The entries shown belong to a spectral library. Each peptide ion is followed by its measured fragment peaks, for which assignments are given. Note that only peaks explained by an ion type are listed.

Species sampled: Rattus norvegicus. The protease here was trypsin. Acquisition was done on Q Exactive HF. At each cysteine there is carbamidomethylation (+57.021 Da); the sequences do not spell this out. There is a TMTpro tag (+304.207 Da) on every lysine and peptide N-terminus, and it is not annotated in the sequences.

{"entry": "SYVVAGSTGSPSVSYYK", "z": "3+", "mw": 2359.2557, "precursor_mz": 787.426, "x": [136.076,157.097,167.082,185.092,266.150,284.160,305.215,371.193,392.247,451.320,527.317,614.384,626.385,654.379,725.452,753.447,777.447,824.484,846.470,853.510,864.479,881.506,940.544,950.527,963.548,968.539,1051.578,1069.586,1108.597,1126.610,1147.633,1185.645,1195.629,1213.639,1291.688,1379.714], "int": [16,8,14,13,10,4,9,5,10,47,3,68,8,83,5,100,36,65,4,3,78,52,5,13,13,22,23,9,5,14,38,9,10,27,4,3], "ion": ["Y immonium","int. SP-28","int. SP-18","int. SP","int. PSV-18","int. PSV","tag ion","int. SPSV","b1","y1","a2","y2","a3","b3","a4","b4","y3","b5","y4-18","a6","y4","b6","a7","b7-18","y5","b7","b8-18","b8","b9-18","b9","y7","a10","b10-18","b10","y9","b12-18"]}
Est. probability: 99%